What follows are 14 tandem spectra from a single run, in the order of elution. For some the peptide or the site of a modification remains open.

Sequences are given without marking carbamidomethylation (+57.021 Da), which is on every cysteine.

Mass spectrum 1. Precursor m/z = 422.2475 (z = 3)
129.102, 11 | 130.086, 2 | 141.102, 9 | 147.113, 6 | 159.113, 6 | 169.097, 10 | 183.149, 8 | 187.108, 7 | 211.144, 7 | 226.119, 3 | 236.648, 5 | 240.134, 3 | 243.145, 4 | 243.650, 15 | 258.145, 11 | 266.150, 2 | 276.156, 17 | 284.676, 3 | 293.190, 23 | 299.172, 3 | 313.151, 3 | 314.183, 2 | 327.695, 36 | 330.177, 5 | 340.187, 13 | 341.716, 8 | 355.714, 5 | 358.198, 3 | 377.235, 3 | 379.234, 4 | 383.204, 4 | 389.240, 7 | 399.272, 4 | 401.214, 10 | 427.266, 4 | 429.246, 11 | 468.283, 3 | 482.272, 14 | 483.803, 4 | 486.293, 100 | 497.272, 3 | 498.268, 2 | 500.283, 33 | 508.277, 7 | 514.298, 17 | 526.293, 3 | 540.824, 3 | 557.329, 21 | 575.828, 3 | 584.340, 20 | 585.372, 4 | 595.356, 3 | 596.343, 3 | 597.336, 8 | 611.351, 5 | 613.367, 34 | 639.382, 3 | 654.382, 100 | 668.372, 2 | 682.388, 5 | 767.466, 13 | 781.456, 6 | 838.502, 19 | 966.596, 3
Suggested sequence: not identified

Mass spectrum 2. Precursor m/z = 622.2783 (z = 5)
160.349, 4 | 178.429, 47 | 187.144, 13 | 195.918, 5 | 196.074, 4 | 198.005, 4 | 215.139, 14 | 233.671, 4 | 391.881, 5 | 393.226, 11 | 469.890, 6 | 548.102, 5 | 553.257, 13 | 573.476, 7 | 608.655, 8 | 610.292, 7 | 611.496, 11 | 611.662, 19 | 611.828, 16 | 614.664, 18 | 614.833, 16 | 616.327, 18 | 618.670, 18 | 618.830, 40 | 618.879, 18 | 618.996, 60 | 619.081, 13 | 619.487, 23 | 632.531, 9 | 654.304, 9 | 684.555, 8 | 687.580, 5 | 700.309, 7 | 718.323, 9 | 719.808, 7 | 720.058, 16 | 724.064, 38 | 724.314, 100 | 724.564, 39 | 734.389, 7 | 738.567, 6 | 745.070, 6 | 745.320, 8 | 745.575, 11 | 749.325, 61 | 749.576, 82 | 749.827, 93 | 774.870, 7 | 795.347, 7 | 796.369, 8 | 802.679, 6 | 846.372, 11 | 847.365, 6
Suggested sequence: ITCAKQDSCRSQLCECDKAAATCFAR, probability 0.90
Chemical formula: C122H203N41O44S5
Mass error: +1.3 ppm
Taxon: Homo sapiens
Annotated peaks: 393.226 = y3; 553.257 = y4; 654.304 = y5; 700.309 = y12++; 802.679 = y20+++; 215.139 = b2; 718.323 = b12++; 774.870 = b13++; 846.372 = b14-NH3++; 187.144 = a2; 618.670 = precursor-H2O^5; 618.879 = precursor-NH3^5; 619.081 = precursor-NH3^5 iso1

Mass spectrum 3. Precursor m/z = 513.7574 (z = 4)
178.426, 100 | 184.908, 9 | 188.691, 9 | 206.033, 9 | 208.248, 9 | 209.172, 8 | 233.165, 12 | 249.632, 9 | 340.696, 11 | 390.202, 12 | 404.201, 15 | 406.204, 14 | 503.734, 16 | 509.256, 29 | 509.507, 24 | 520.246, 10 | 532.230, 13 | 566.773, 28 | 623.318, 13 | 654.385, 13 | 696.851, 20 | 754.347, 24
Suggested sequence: RGCGTKFLSYKFSNSGSR, probability 0.90
Chemical formula: C88H138N28O27S
Mass error: -0.1 ppm
Taxon: Homo sapiens
Annotated peaks: 406.204 = y4; 520.246 = y5; 754.347 = y7; 566.773 = y10++; 623.318 = y11++; 696.851 = y12++; 532.230 = b5; 404.201 = b7++; 509.256 = precursor-H2O++++; 509.507 = precursor-H2O++++ iso1

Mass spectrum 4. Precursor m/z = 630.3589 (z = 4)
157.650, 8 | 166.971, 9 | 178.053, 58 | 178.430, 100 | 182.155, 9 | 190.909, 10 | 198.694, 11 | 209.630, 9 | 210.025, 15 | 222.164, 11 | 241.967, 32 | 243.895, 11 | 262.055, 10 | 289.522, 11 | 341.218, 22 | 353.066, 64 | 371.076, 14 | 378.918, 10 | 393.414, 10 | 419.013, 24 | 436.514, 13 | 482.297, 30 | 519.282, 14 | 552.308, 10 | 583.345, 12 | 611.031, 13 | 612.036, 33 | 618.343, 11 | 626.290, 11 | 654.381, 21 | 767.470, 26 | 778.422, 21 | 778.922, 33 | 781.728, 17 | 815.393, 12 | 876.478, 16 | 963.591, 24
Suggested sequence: VQHPNGNKEKNVPLPVIAELPPK, probability 0.60
Annotated peaks: 341.218 = y3; 583.345 = y5; 654.381 = y6; 767.470 = y7; 963.591 = y9; 482.297 = y9++; 778.422 = b14++; 519.282 = b14+++; 876.478 = b16++; 778.922 = b14++ iso1

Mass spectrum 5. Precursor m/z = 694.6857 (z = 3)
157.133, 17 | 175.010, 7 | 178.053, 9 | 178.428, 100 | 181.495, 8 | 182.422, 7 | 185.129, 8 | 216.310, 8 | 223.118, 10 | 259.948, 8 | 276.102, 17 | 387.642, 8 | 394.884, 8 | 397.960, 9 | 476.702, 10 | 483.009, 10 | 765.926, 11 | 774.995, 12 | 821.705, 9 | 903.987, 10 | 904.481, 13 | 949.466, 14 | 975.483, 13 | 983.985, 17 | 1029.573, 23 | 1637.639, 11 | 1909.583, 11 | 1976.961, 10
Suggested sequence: AITTRSGQTLSKVWYNCP, probability 0.60
Annotated peaks: 276.102 = y2; 949.466 = y16++; 185.129 = b2; 1029.573 = b10; 903.987 = b16++; 983.985 = b17++; 975.483 = b17-NH3++; 157.133 = a2; 904.481 = b16++ iso1

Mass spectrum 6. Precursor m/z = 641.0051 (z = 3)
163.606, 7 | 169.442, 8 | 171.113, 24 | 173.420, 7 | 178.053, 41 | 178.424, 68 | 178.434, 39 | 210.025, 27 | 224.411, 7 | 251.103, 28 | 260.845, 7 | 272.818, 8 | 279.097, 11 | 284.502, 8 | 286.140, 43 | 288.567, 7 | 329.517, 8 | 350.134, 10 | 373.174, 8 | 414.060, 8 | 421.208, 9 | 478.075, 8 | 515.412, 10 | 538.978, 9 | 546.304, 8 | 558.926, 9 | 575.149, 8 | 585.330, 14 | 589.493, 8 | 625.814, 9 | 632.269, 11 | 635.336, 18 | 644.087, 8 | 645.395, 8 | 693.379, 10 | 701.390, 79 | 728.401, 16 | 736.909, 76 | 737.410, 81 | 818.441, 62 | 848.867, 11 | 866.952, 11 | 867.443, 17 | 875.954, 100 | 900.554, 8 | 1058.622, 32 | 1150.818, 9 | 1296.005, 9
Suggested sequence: GLDYASQQGTAALQKELK, probability 0.90
Chemical formula: C83H137N23O29
Mass error: -0.9 ppm
Taxon: Homo sapiens
Annotated peaks: 645.395 = y5; 900.554 = y8; 1058.622 = y10; 701.390 = y13++; 736.909 = y14++; 818.441 = y15++; 875.954 = y16++; 171.113 = b2; 286.140 = b3; 585.330 = y11-NH3++; 728.401 = y14-NH3++; 866.952 = y16-H2O++; 867.443 = y16-NH3++; 635.336 = precursor-NH3+++; 251.103 = int. DY-CO; 279.097 = int. DY; 350.134 = int. DYA; 737.410 = y14++ iso1

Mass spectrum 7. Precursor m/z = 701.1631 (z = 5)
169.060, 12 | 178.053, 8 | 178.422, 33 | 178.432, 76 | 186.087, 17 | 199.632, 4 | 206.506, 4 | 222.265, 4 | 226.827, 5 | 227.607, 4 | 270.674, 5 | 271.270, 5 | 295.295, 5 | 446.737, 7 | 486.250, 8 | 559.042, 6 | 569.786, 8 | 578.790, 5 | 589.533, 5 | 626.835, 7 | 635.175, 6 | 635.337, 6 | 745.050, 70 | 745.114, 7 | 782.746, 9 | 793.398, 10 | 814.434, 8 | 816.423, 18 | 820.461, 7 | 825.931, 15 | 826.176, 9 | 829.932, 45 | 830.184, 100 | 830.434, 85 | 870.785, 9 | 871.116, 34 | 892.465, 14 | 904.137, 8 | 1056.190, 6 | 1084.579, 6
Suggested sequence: GQPREPQVYTLPPSREEM[+15.9949]TKNQVSLTCLVK, probability 0.60
Annotated peaks: 820.461 = y7; 745.050 = y19+++; 782.746 = y20+++; 816.423 = y21+++; 870.785 = y22+++; 186.087 = b2; 793.398 = b7; 892.465 = b8; 446.737 = b8++; 578.790 = b10++; 635.337 = b11++; 169.060 = b2-NH3; 569.786 = b10-H2O++

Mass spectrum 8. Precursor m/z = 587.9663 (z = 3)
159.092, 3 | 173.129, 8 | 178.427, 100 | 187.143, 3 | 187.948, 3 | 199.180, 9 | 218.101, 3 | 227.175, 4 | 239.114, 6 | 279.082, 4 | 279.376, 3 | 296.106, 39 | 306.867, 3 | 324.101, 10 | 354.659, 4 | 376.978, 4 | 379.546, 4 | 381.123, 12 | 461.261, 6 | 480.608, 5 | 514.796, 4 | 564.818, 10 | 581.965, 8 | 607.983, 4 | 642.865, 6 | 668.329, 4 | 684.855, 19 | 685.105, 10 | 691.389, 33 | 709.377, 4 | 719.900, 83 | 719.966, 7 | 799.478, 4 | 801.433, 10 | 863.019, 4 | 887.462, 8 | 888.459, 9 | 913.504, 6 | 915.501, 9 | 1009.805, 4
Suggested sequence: CYGPGVGRIWLDNVR, probability 0.90
Chemical formula: C78H120N24O21S
Mass error: -0.6 ppm
Taxon: Homo sapiens
Annotated peaks: 915.501 = y7; 564.818 = y9++; 642.865 = y11++; 691.389 = y12++; 461.261 = y12+++; 719.900 = y13++; 801.433 = y14++; 324.101 = b2; 381.123 = b3; 296.106 = a2; 581.965 = precursor-H2O+++; 159.092 = imm W

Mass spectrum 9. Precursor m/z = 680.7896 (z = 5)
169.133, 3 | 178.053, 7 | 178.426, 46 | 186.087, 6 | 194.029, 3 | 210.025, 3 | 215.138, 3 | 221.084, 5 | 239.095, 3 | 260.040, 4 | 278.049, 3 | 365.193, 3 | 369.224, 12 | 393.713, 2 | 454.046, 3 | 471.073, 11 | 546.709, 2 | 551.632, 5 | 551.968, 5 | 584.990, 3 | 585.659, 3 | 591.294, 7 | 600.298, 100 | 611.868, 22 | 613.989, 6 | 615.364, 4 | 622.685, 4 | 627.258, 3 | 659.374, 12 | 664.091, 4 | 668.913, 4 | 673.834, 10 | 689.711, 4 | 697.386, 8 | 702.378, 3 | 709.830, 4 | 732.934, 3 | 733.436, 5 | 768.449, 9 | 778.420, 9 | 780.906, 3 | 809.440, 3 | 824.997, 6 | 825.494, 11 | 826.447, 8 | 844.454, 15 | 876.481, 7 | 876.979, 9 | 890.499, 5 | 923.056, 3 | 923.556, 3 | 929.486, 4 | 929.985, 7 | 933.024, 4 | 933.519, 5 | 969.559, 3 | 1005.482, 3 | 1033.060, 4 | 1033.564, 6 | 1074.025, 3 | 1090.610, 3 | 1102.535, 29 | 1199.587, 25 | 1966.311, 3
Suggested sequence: VQHPNGNKEKNVPLPVIAELPPKVSVFVPPR, probability 0.90
Chemical formula: C157H255N43O41
Mass error: -2.2 ppm
Taxon: Homo sapiens
Annotated peaks: 369.224 = y3; 615.364 = y5; 611.868 = y11++; 732.934 = y13++; 768.449 = y14++; 824.997 = y15++; 923.056 = y17++; 365.193 = b3; 778.420 = b14++; 551.632 = b15+++; 876.481 = b16++; 933.024 = b17++; 1033.060 = b19++; 551.968 = b15+++ iso1; 733.436 = y13++ iso1; 825.494 = y15++ iso1; 876.979 = b16++ iso1; 923.556 = y17++ iso1; 933.519 = b17++ iso1; 1033.564 = b19++ iso1

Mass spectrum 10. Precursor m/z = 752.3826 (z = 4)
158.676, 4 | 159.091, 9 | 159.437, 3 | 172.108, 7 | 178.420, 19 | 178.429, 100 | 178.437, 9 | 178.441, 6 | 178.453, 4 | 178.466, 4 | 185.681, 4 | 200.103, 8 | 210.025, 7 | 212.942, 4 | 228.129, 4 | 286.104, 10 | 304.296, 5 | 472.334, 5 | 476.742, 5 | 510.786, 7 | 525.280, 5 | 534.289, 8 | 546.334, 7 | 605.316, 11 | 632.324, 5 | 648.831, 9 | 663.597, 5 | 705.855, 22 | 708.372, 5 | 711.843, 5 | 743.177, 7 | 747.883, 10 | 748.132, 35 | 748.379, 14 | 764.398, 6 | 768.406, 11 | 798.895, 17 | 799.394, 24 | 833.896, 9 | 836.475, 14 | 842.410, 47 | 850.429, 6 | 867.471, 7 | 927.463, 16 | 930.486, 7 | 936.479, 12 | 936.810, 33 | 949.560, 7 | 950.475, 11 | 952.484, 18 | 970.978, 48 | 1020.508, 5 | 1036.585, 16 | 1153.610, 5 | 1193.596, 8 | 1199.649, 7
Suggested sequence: QAPGKGLEWVSGISWNSGSIGYADSVKGR, probability 0.90
Chemical formula: C133H204N38O42
Mass error: +0.6 ppm
Taxon: Homo sapiens
Annotated peaks: 546.334 = y5; 952.484 = y9; 476.742 = y9++; 605.316 = y12++; 648.831 = y13++; 705.855 = y14++; 798.895 = y15++; 842.410 = y16++; 927.463 = y18++; 970.978 = y19++; 1020.508 = y20++; 936.479 = y27+++; 200.103 = b2; 1153.610 = b11; 833.896 = y16-NH3++; 764.398 = b8-NH3; 950.475 = b9-NH3; 525.280 = b10-NH3++; 1193.596 = b12-NH3; 172.108 = a2; 747.883 = precursor-H2O++++; 748.132 = precursor-NH3++++; 159.091 = imm W; 748.379 = precursor-NH3++++ iso1; 799.394 = y15++ iso1; 936.810 = y27+++ iso1

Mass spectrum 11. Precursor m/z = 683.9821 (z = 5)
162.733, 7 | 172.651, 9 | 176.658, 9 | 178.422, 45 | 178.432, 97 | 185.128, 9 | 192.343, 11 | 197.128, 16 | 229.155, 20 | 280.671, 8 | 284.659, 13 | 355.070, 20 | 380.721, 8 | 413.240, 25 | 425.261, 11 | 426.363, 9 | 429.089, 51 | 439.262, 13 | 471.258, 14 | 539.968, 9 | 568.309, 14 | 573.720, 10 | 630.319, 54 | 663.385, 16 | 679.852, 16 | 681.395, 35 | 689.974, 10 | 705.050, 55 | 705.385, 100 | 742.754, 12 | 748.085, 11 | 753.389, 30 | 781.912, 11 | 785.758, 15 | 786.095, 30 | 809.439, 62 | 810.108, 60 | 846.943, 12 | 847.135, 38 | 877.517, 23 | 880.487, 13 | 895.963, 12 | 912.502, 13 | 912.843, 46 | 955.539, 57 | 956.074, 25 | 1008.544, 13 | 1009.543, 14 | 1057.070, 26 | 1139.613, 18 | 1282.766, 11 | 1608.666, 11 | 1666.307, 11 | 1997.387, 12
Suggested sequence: EKNVPLPVIAELPPKVSVFVPPRDGFFGNPR, probability 0.90
Chemical formula: C161H251N41O41
Mass error: -2.2 ppm
Taxon: Homo sapiens
Annotated peaks: 630.319 = y11++; 679.852 = y12++; 753.389 = y13++; 895.963 = y16++; 1008.544 = y18++; 1057.070 = y19++; 705.050 = y19+++; 742.754 = y20+++; 785.758 = y21+++; 809.439 = y22+++; 847.135 = y23+++; 912.502 = y25+++; 471.258 = b4; 568.309 = b5; 284.659 = b5++; 681.395 = b6; 877.517 = b8; 439.262 = b8++; 956.074 = b18++; 663.385 = b6-H2O; 380.721 = b7-H2O++; 413.240 = int. VIAE; 705.385 = y19+++ iso1; 786.095 = y21+++ iso1

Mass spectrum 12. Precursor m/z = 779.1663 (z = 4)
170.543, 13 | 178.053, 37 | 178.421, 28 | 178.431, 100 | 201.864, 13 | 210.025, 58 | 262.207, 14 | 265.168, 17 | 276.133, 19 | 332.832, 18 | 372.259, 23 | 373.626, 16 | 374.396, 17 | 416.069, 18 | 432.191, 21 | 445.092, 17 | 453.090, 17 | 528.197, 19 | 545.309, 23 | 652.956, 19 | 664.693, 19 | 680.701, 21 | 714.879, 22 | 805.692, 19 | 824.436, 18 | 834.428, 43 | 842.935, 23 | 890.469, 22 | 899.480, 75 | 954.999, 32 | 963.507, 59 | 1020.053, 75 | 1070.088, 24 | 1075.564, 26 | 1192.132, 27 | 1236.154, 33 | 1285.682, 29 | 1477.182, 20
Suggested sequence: GLFQVVSGGMVLQLQQGDQVWVEKDPKK, probability 0.90
Chemical formula: C140H225N37O41S
Mass error: -0.6 ppm
Taxon: Homo sapiens
Annotated peaks: 372.259 = y3; 714.879 = y12++; 842.935 = y14++; 899.480 = y15++; 963.507 = y16++; 1020.053 = y17++; 1192.132 = y21++; 545.309 = b5; 1075.564 = b11; 834.428 = y14-NH3++; 890.469 = y15-H2O++; 954.999 = y16-NH3++; 276.133 = int. FQ

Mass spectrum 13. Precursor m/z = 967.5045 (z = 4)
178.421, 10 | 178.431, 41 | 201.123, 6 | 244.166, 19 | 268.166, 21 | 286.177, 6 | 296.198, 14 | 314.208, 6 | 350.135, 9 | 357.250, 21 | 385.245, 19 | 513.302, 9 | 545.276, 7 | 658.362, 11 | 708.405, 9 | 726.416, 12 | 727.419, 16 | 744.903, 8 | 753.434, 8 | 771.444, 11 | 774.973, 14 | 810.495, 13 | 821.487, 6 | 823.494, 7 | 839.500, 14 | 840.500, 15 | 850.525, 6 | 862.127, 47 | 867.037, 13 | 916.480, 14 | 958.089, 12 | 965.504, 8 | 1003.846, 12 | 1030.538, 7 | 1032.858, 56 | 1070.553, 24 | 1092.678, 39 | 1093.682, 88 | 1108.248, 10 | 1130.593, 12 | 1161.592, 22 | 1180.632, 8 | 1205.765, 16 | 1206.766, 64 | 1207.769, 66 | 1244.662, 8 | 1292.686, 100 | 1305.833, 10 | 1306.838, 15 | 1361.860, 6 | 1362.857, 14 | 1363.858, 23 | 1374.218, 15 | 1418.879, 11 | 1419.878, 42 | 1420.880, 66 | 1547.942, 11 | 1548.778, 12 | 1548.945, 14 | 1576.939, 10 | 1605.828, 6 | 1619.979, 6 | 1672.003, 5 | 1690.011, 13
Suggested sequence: ATLVCLISDFYPGAVTVAWKADSSPVKAGVETTTPSK, probability 0.90
Chemical formula: C174H276N42O55S
Mass error: +2.0 ppm
Annotated peaks: 744.903 = y15++; 1030.538 = y20++; 1130.593 = y22++; 1292.686 = y26++; 862.127 = y26+++; 1374.218 = y27++; 916.480 = y27+++; 965.504 = y28+++; 1003.846 = y29+++; 1548.778 = y30++; 1032.858 = y30+++; 1070.553 = y31+++; 1108.248 = y32+++; 1161.592 = y33+++; 286.177 = b3; 385.245 = b4; 545.276 = b5; 658.362 = b6; 771.444 = b7; 268.166 = b3-H2O; 753.434 = b7-H2O; 350.135 = int. SDF
Another precursor seems to contribute: VTIAQGGVLPNIQAVLLPK (2+, m/z 966.09): 201.123 = b2; 244.166 = y2; 314.208 = b3; 357.250 = y3; 513.302 = b5; 726.416 = b8; 839.500 = b9; 1092.678 = y10; 1205.765 = y11; 1361.860 = y13; 1418.879 = y14

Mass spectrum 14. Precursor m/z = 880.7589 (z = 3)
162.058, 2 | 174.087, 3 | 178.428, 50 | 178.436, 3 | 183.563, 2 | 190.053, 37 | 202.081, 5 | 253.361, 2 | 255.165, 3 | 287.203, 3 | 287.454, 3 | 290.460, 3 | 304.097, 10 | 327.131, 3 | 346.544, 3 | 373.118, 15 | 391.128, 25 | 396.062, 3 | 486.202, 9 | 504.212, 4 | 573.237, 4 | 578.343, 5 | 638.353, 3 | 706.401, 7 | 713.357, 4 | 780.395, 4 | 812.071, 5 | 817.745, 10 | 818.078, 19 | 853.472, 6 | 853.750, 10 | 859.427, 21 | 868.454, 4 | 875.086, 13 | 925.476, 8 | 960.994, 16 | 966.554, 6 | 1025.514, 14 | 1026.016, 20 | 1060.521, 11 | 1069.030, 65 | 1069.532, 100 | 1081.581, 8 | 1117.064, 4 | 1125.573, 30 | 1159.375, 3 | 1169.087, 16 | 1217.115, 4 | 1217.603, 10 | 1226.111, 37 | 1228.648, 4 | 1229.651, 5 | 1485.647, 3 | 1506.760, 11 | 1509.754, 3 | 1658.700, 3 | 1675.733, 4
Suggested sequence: [+42.0106]-M[+15.9949]NSLSEANTKFMFDLFQQFRK, probability 0.99
Chemical formula: C118H178N30O35S2
Mass error: +1.4 ppm
Annotated peaks: 578.343 = y4; 706.401 = y5; 853.472 = y6; 966.554 = y7; 1081.581 = y8; 1228.648 = y9; 1506.760 = y11; 868.454 = y13++; 925.476 = y14++; 960.994 = y15++; 1025.514 = y16++; 1069.030 = y17++; 1125.573 = y18++; 1169.087 = y19++; 1226.111 = y20++; 817.745 = y20+++; 190.053 = b1; 304.097 = b2; 391.128 = b3; 504.212 = b4; 1060.521 = y17-NH3++; 1117.064 = y18-NH3++; 1217.115 = y20-H2O++; 1217.603 = y20-NH3++; 327.131 = b3-CH4SO; 373.118 = b3-H2O; 486.202 = b4-H2O; 573.237 = b5-H2O; 162.058 = a1; 859.427 = precursor-CH4SO+++; 875.086 = precursor-NH3+++; 174.087 = int. NS-CO; 202.081 = int. NS; 818.078 = y20+++ iso1; 1026.016 = y16++ iso1; 1069.532 = y17++ iso1; 1229.651 = y9 iso1

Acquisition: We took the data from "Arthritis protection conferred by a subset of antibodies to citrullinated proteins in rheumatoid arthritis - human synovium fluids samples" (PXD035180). Origin (species): Homo sapiens. Experimental condition: material: synovial fluid, immunoprecipitated; clinical group: rheumatoid arthritis. Protein digestion was performed with trypsin. Tandem mass spectra were obtained on Orbitrap Fusion Lumos by means of HCD fragmentation.